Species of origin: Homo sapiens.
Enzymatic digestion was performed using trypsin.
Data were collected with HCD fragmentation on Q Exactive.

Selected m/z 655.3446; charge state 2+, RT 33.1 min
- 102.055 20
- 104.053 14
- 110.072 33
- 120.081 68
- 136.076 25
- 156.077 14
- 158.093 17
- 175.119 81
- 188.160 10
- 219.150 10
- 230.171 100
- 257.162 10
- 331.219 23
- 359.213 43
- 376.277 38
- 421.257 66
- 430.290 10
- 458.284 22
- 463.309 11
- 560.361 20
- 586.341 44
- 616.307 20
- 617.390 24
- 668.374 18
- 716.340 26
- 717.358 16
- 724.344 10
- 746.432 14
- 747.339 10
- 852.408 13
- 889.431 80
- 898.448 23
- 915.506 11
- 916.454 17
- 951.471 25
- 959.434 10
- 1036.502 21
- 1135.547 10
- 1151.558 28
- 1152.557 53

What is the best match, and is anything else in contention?
(tmt)-EVQMGDFVR (confident)

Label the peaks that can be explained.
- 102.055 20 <immonium E>
- 104.053 14 <immonium M>
- 110.072 33 <unknown>
- 120.081 68 <immonium F>
- 136.076 25 <unknown>
- 156.077 14 <unknown>
- 158.093 17 <y1-NH3>
- 175.119 81 <y1>
- 188.160 10 <unknown>
- 219.150 10 <unknown>
- 230.171 100 <whole tag>
- 257.162 10 <y2-NH3>
- 331.219 23 <a1>
- 359.213 43 <b1>
- 376.277 38 <unknown>
- 421.257 66 <y3>
- 430.290 10 <a2>
- 458.284 22 <b2>
- 463.309 11 <unknown>
- 560.361 20 <unknown>
- 586.341 44 <b3>
- 616.307 20 <unknown>
- 617.390 24 <unknown>
- 668.374 18 <unknown>
- 716.340 26 <unknown>
- 717.358 16 <unknown>
- 724.344 10 <y6>
- 746.432 14 <unknown>
- 747.339 10 <unknown>
- 852.408 13 <y7>
- 889.431 80 <b6>
- 898.448 23 <unknown>
- 915.506 11 <unknown>
- 916.454 17 <unknown>
- 951.471 25 <y8>
- 959.434 10 <unknown>
- 1036.502 21 <b7>
- 1135.547 10 <unknown>
- 1151.558 28 <unknown>
- 1152.557 53 <unknown>

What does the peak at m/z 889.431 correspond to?
m/z: 889.431 | Ion: b6 | Description: the first 6 residues (EVQMGD), charge 1+

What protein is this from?
Peptidyl-prolyl cis-trans isomerase FKBP10 (FKBP10, Q96AY3), residues 58 to 66.